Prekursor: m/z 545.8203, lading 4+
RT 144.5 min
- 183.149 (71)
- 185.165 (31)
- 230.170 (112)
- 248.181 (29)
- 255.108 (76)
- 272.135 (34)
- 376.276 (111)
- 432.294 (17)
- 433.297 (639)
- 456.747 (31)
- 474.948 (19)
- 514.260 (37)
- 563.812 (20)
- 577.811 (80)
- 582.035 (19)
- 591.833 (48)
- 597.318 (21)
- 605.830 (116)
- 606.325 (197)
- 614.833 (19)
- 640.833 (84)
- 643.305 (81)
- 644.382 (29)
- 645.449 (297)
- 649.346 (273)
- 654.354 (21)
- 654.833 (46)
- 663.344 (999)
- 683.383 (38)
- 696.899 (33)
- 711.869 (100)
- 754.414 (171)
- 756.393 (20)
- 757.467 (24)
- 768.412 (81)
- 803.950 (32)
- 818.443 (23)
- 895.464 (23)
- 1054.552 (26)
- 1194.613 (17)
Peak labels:
* 663.344 = b_11^2
* 433.297 = y_2
* 645.449 = y_4
* 606.325 = b_10^2
* 230.170 = intact tag
* 376.276 = y_1
* 711.869 = b_12^2
* 768.412 = b_13^2
* 643.305 = b_5
* 577.811 = b_9^2
* 255.108 = b_2-17
* 654.833 = b_11-17^2
* 514.260 = b_4
* 272.135 = b_2
* 456.747 = b_7^2
* 895.464 = b_7-17
* 597.318 = b_10-18^2
* 756.393 = b_6
* 1194.613 = b_10-17
Top candidate: DRIEEIRLEGNPIVLGK[+229.1629]
Confidence: confident
Chemical formula: C93[13C]4H167N26[15N]O29
Precursor error: -0.3 ppm
Matched intensity: 72%
Bond coverage: 12 of 16
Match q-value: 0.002
Organism: Homo sapiens

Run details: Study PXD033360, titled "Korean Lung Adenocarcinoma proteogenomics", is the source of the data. The sample originates from Homo sapiens. Sample conditions: material: lung tissue; clinical group: never-smoker lung adenocarcinoma without EGFR or ALK alteration; extract: tryptic peptides, high-pH reversed-phase fraction, global proteome; fraction: 9. Peptides were produced with trypsin as the protease. The fragmentation method was HCD, and the measurements were made on Q Exactive.